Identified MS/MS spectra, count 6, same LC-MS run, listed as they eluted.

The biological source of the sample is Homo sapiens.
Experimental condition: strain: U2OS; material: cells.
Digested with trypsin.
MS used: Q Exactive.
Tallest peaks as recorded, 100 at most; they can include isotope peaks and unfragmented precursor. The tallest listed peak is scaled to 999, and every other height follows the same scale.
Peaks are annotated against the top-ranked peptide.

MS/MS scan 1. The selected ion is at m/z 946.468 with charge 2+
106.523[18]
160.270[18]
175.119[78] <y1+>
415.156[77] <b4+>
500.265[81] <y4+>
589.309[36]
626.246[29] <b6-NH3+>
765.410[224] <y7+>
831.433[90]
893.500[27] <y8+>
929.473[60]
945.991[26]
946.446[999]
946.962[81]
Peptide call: [Acetyl]-SNNGLDIQDKPPAPPMR (probable, 90%)
Protein's organism: Homo sapiens

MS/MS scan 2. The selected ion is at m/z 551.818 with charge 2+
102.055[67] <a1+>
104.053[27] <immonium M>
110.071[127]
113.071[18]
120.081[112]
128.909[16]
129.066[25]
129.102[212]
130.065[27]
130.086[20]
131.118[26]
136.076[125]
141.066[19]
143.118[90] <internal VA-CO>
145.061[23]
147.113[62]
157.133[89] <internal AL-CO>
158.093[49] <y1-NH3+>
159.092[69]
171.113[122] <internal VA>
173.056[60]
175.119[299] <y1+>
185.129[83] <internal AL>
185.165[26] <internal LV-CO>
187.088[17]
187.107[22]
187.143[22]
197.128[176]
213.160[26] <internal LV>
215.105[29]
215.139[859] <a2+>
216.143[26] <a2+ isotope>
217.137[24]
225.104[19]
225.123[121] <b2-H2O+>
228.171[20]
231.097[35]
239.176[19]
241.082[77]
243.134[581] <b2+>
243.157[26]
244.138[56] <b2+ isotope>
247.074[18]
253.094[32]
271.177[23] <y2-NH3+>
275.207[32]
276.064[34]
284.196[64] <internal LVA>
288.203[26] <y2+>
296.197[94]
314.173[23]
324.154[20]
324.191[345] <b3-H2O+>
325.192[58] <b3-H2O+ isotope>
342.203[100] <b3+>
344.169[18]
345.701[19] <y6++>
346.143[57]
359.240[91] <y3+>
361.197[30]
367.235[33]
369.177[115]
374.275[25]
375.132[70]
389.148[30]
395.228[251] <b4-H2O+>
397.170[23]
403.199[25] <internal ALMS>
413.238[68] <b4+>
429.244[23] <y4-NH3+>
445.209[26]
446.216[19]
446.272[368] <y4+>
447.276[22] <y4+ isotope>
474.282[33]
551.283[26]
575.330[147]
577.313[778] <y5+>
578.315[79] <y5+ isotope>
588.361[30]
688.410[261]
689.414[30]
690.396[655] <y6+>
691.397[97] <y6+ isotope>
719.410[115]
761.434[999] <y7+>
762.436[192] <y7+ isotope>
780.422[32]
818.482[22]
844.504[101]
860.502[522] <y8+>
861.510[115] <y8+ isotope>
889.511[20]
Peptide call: ELVALMSAIR (secure, 99%)
Protein's organism: Homo sapiens

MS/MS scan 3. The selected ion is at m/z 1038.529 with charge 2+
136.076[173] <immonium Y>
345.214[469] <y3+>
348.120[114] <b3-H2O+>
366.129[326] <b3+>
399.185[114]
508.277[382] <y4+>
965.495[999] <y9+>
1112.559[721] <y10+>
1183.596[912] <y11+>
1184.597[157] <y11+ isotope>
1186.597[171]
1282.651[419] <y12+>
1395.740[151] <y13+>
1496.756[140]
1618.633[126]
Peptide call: YSDLTTLVAFPSSSVYPTK (probable, 90%)
Protein's organism: Homo sapiens

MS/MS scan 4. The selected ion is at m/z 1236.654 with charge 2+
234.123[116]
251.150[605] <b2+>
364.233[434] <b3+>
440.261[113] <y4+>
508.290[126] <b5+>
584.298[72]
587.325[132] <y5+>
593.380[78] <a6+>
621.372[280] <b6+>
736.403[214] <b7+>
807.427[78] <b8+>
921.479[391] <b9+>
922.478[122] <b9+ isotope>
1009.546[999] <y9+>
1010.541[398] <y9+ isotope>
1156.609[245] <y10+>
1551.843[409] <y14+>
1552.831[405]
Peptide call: LHLSGIDANPNALFPPVEFPAPR (secure, 99%)
Protein's organism: Homo sapiens

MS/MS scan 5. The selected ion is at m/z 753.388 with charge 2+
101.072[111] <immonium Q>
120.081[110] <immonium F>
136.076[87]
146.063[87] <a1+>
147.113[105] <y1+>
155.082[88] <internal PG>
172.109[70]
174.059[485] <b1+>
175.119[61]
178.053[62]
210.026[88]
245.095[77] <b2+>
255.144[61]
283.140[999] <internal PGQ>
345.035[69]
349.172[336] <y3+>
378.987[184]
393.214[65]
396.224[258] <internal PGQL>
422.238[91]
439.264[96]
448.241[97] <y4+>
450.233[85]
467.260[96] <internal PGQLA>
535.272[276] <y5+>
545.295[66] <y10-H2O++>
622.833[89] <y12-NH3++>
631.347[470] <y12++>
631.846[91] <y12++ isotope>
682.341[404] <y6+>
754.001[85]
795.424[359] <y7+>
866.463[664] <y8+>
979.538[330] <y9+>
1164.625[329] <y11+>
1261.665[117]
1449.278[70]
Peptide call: [Acetyl]-MAPGQLALFSVSDK (secure, 99%)
Protein's organism: Homo sapiens

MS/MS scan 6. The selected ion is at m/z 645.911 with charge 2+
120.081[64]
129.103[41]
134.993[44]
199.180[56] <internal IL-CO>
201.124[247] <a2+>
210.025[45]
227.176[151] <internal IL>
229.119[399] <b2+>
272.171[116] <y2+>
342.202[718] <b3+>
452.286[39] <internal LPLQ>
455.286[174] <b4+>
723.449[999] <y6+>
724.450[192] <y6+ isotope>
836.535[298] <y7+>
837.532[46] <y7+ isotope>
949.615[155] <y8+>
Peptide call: DILLLPLQLPR (secure, 99%)
Protein's organism: Homo sapiens